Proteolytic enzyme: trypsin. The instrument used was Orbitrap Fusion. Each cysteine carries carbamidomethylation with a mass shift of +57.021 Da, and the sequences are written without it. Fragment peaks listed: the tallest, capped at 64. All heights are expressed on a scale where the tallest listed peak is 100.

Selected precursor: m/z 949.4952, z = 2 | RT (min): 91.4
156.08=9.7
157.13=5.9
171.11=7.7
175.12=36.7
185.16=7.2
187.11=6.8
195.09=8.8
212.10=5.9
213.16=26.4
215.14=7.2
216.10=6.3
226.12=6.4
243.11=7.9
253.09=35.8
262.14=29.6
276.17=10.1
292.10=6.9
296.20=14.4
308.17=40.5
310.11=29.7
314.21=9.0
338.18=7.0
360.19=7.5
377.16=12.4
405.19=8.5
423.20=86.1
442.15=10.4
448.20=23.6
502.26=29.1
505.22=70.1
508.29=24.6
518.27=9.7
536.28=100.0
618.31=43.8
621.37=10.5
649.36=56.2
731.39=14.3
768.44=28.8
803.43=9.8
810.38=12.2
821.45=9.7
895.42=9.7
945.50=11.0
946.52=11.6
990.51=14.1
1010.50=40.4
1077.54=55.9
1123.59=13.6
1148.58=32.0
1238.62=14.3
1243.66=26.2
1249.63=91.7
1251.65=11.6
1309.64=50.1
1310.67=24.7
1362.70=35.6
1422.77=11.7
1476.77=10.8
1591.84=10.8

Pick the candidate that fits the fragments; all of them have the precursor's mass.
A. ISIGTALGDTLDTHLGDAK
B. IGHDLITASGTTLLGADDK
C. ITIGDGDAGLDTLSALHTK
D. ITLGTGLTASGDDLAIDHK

B, peptide IGHDLITASGTTLLGADDK.

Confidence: 99%
Fragment annotation:
171.11  b2
195.09  internal GH
215.14  internal IT
216.10  internal ASG
253.09  internal HD
262.14  y2
308.17  b3
310.11  internal GHD
377.16  y3
405.19  b4-H2O
423.20  b4
448.20  y4
505.22  y5
508.29  a5
518.27  b5-H2O
536.28  b5
618.31  y6
649.36  b6
731.39  y7
803.43  b8-H2O
821.45  b8
990.51  y10
1077.54  y11
1148.58  y12
1249.63  y13
1362.70  y14
Further peaks fit a co-eluting peptide: VLTYIADITVNGHPETR, 2+, precursor 950.00. Ions: y1 175.12, b2 213.16, y2 276.17, b3 314.21, y4 502.26, y7 810.38, y9 1010.50, y10 1123.59, y11 1238.62, y12 1309.64